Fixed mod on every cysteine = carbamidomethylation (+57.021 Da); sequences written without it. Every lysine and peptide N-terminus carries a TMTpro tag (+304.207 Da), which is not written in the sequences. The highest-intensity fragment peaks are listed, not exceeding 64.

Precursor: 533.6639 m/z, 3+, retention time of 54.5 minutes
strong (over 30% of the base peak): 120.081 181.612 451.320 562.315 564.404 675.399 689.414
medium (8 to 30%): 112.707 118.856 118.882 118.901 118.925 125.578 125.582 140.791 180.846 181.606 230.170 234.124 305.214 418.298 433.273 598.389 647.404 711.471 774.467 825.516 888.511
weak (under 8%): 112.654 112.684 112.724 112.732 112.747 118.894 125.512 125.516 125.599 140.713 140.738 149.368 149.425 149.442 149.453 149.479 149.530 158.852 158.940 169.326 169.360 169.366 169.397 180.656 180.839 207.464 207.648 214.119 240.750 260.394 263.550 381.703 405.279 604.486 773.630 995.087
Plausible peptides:
1. QELVNFLK (0.99)
Chemical formula: C62[13C]14H125N13[15N]4O19
Calculated mass: 1597.9689 Da
Mass error: +0.6 ppm
Bonds covered: 7 of 7
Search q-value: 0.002
Organism: Homo sapiens
Measured neutral mass: 1597.970 Da
Residues the ladder does not order: none
Assignments:
- imm(F), 120.081
- int VN, 214.119
- intact tag, 305.214
- a(1), 405.279
- b(1), 433.273
- y(1), 451.320
- b(2), 562.315
- y(2), 564.404
- a(3), 647.404
- b(3), 675.399
- y(3), 711.471
- b(4), 774.467
- y(4), 825.516
- b(5), 888.511

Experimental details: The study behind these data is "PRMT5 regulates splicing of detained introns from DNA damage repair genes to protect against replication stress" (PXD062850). In terms of species, the sample is from Homo sapiens. Conditions of this sample: material: Merkel cell carcinoma cells. Digestion of the proteins employed trypsin. The instrument in this experiment was Orbitrap Eclipse; ions were fragmented by HCD.